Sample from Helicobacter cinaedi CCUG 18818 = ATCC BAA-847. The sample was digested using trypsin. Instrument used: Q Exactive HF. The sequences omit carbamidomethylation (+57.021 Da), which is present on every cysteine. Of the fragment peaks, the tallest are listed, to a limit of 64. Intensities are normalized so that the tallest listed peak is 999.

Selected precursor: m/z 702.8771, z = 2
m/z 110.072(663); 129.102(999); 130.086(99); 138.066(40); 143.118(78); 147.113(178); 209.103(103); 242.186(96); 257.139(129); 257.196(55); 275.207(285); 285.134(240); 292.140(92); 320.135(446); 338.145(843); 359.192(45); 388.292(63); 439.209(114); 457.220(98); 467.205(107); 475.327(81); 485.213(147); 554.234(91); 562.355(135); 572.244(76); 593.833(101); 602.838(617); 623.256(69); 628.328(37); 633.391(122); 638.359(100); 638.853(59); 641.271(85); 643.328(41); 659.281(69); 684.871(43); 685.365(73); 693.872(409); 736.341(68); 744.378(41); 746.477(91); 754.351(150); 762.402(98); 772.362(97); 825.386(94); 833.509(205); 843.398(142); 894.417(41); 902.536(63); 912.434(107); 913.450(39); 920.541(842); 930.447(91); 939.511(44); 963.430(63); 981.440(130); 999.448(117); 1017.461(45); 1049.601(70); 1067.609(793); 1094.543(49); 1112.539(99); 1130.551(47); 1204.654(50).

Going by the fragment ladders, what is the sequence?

The neutral mass calculated from the precursor m/z 702.8771 and charge 2+ is 1403.740 Da.

y ions read from the C-terminal end; the starting point is water plus a proton (19.018):
y1 147.113: +128.095 = K
y2 275.207: +128.094 = K
y3 388.292: +113.085 = L/I
y4 475.327: +87.035 = S
y5 562.355: +87.028 = S
y6 633.391: +71.036 = A
y7 746.477: +113.086 = L/I
y8 833.509: +87.032 = S
y9 920.541: +87.032 = S
y10 1067.609: +147.068 = F
Gap from the last y ion to MH+: 337.14 = a gap, left open

Reading from the N-terminal end, the b series starts at a proton (1.007):
b(n) 338.145: +337.138 = a gap, left open
b(n) 485.213: +147.068 = F
b(n) 572.244: +87.031 = S
b(n) 659.281: +87.037 = S
b(n) 772.362: +113.081 = L/I
b(n) 843.398: +71.036 = A
b(n) 1017.461: +174.063 = a gap consistent with S + S
b(n) 1130.551: +113.090 = L/I
Step from the last b ion to MH+ less water: 256.19 = a gap consistent with K + K

Sequence with mass gaps: (337.138 Da)FSSLASSLKK. L = Leu or Ile.

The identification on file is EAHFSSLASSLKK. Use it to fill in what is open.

The gap of 337.138 is EAH, calculated 337.139.
Calculated mass 1403.741 Da; observed 1403.740 Da.

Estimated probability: 99%
Labelled peaks:
110.072: Imm-H
129.102: y1-H2O
130.086: y1-NH3
147.113: y1
209.103: int(AH)
242.186: int(LK)
257.139: int(HF-CO)
257.196: y2-H2O
275.207: y2
285.134: int(HF)
320.135: b3-H2O
338.145: b3
359.192: int(SSLA)
388.292: y3
457.220: a4
467.205: b4-H2O
475.327: y4
485.213: b4
554.234: b5-H2O
562.355: y5
572.244: b5
593.833: y11-H2O 2+
602.838: y11 2+
633.391: y6
638.359: y12 2+
641.271: b6-H2O
659.281: b6
693.872: prec-H2O 2+
746.477: y7
754.351: b7-H2O
772.362: b7
825.386: b8-H2O
833.509: y8
843.398: b8
902.536: y9-H2O
920.541: y9
999.448: b10-H2O
1017.461: b10
1049.601: y10-H2O
1067.609: y10
1112.539: b11-H2O
1130.551: b11